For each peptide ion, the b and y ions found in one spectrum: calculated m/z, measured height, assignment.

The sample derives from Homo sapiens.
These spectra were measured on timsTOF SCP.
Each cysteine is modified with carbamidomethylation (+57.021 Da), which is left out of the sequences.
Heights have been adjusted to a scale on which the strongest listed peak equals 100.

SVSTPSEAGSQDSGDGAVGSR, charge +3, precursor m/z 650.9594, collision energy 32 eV
319.172 79 y3
546.299 57 y6
661.326 89 y7
759.352 52 b8
788.845 79 y17++
920.407 100 y10

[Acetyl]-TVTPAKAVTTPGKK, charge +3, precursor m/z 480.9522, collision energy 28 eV
332.229 85 y3
429.282 100 y4
530.330 52 y5
549.338 86 y11++
555.314 36 b11++
631.377 70 y6
640.366 57 b6
711.404 37 b7
730.446 36 y7
801.483 61 y8
911.520 47 b9

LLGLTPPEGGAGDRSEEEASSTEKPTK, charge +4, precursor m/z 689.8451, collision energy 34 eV
227.175 49 b2
284.197 60 b3
345.213 55 y3
397.281 31 b4
439.235 50 y8++
473.308 68 y4
498.329 39 b5
602.351 27 y5
703.398 61 y6
875.908 40 y16++
939.937 70 y18++
968.448 48 y19++
1006.557 21 b11
1081.496 100 y21++

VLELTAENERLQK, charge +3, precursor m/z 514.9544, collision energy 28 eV
494.265 100 y8++
544.357 40 y4
601.330 65 y10++
665.852 75 y11++
722.394 76 y12++
787.442 61 y6
916.485 68 y7
987.522 48 y8
1088.569 58 y9

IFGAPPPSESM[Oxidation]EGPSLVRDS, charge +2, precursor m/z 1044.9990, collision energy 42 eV
261.160 100 b2
318.181 44 b3
377.178 54 y3
389.218 63 b4
486.271 50 b5
583.324 43 b6
773.415 66 y7
830.437 34 y8
959.479 39 y9
1603.727 37 y15

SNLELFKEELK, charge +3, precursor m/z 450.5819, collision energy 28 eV
315.166 62 b3
389.239 6 y3
397.226 97 y6++
444.209 64 b4
453.768 81 y7++
518.282 66 y4
518.290 39 y8++
557.293 88 b5
574.832 97 y9++
602.316 31 b10++
646.377 100 y5
793.445 96 y6
906.529 55 y7
1035.572 88 y8

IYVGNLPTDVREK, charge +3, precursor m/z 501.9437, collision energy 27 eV
277.155 19 b2
376.223 14 b3
422.730 48 y7++
432.257 14 y3
433.245 23 b4
479.272 31 y8++
531.325 53 y4
536.293 20 y9++
547.287 24 b5
564.804 44 y10++
614.338 44 y11++
614.838 61 b11++
646.352 64 y5
660.372 14 b6
695.870 15 y12++
747.400 20 y6
844.452 100 y7
957.536 11 y8
1071.579 12 y9
1072.567 4 b10
1128.601 18 y10
1227.669 10 y11
1228.668 6 b11

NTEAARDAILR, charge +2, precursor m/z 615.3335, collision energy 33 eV
288.203 43 y2
401.287 85 y3
416.178 72 b4
472.324 31 y4
587.351 90 y5
643.316 61 b6
758.343 54 b7
829.380 100 b8
885.526 56 y8
942.464 79 b9
1055.548 38 b10

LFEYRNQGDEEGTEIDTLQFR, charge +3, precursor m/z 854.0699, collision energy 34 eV
261.160 54 b2
322.187 47 y2
390.202 67 b3
390.206 46 y6++
450.246 100 y3
511.269 59 y8++
561.793 77 y9++
562.262 29 b9++
563.330 45 y4
590.304 76 y10++
654.825 70 y11++
664.378 34 y5
691.305 41 b11++
709.367 5 b5
719.815 65 b12++
770.339 61 b13++
779.405 38 y6
823.410 5 b6
834.860 59 b14++
891.402 53 b15++
892.489 41 y7
948.916 47 b16++
951.468 49 b7
1004.472 24 y17++
1122.579 24 y9
1179.600 57 y10

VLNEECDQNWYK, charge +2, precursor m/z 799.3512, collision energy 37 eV
327.203 61 b3
456.245 48 b4
1013.415 100 y7
1142.457 54 y8
1385.543 73 y10